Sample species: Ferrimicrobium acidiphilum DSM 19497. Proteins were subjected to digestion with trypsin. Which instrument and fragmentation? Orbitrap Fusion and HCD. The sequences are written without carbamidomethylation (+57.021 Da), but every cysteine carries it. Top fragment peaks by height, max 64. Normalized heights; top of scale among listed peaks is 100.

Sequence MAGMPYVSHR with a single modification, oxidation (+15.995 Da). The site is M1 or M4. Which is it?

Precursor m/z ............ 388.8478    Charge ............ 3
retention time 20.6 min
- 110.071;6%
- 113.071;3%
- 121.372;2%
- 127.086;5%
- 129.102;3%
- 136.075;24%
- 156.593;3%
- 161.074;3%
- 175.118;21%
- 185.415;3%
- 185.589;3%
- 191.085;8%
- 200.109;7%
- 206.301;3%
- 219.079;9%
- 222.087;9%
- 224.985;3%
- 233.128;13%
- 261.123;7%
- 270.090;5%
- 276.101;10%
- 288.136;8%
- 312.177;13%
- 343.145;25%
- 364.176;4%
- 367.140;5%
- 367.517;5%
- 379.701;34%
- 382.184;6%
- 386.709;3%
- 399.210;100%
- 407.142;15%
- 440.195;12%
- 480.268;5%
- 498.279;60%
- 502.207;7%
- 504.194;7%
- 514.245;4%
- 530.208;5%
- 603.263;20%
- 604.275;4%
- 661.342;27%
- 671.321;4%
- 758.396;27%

A fit to b(2) at 219.079 and b(3) at 276.101 is obtained with M1 and not with M4. The peptide is M[Oxidation]AGMPYVSHR, with the modification on M1.

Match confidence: very strong, 98%
Matched peaks: y(3) 399.210; y(4) 498.279; y(6)(2+) 379.701; y(5) 661.342; y(6) 758.396; b(4)-64 343.145; imm(Y) 136.075; y(1) 175.118; b(6)-64 603.263; b(4) 407.142; y(2) 312.177; internal-PY-28 233.128; b(5)-64 440.195; b(3) 276.101; b(2) 219.079; a(2) 191.085; internal-PY 261.123; y(3)(2+) 200.109; b(5) 504.194; imm(H) 110.071; y(3)-17 382.184; y(4)-18 480.268; precursor-64(3+) 367.517; y(2)(2+) 156.593